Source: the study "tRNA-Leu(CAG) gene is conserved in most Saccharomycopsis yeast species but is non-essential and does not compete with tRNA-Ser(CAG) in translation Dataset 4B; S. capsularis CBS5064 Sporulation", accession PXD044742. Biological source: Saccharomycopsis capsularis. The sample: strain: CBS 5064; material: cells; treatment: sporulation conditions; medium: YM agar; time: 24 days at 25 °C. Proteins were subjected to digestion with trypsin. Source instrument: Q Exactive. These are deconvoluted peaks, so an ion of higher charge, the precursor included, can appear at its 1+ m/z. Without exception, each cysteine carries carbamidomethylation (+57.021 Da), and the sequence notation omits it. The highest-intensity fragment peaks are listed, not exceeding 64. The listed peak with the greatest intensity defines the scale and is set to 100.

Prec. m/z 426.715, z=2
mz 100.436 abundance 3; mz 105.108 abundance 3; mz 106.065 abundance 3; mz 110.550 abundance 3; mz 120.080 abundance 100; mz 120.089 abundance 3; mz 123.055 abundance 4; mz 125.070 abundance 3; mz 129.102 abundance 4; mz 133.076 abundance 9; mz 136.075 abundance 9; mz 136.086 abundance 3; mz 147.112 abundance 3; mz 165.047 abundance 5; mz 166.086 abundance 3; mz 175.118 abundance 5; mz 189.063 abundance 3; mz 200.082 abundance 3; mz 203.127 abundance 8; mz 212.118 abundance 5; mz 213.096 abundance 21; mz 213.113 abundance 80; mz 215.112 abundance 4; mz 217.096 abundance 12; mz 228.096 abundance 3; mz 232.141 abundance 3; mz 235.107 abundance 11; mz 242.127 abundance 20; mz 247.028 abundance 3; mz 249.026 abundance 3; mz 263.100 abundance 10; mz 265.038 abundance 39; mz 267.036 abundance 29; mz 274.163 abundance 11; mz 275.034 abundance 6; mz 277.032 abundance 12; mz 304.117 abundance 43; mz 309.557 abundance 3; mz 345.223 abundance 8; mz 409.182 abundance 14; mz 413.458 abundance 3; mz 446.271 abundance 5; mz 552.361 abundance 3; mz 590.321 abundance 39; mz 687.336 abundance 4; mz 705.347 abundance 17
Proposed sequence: FDGSTIGR
Posterior probability: 99%
Molecular formula: C36H57N11O13
Matched intensity: 35%
Backbone bonds with an ion: 6 of 7
Protein match: 17-beta-hydroxysteroid dehydrogenase-like protein (DASC09_006870, A0AAV5QFG3)
Stretches of unproven order: G3-S4
Ions assigned: 120.080 [imm(F)]; 175.118 [y1]; 215.112 [y2-NH3]; 232.141 [y2]; 235.107 [a2]; 263.100 [b2]; 345.223 [y3]; 446.271 [y4]; 590.321 [y6]; 687.336 [y7-H2O]; 705.347 [y7]